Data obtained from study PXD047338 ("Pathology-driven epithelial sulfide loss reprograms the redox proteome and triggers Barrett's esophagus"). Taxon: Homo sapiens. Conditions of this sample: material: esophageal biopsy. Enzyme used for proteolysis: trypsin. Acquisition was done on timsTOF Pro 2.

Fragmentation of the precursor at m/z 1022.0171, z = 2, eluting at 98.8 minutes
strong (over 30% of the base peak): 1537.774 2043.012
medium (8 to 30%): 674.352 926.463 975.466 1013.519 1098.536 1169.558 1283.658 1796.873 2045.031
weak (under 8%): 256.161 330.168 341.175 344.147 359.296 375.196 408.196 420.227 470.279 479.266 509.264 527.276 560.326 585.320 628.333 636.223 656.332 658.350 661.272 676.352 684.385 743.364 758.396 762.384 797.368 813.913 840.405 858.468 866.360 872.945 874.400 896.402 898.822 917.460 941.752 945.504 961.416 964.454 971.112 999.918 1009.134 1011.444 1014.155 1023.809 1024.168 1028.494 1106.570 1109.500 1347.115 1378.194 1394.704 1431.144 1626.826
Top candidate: VFTASPASIAATSFSEDTLK (very likely)
Monoisotopic mass: 2042.0208 Da
Mass error: -0.6 ppm
Intensity explained: 36%
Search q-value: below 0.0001
Source protein: Collagen alpha-1(XVII) chain (COL17A1, Q9UMD9)
Position in protein: 370-389
Measured neutral mass: 2042.020 Da
Peaks accounted for: 926.463 (y8), 1098.536 (y10), 1169.558 (y11), 1537.774 (y15), 1796.873 (y18), 674.352 (b7), 945.504 (b10), 676.352 (y13-H2O++), 656.332 (b7-H2O), 743.364 (b8-H2O), 1013.519 (p-NH3++), 330.168 (DTL internal)